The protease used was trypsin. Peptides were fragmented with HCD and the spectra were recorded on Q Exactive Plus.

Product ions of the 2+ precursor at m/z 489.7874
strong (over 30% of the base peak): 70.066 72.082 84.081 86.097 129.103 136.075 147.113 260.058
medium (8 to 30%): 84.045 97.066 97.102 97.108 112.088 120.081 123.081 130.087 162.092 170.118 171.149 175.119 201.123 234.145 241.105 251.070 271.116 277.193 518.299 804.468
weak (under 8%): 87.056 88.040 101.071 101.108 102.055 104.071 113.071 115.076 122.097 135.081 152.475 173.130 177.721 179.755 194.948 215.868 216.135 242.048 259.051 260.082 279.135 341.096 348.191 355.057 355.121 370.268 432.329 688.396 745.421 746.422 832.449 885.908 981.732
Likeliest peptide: no confident match
Measured neutral mass: 977.560 Da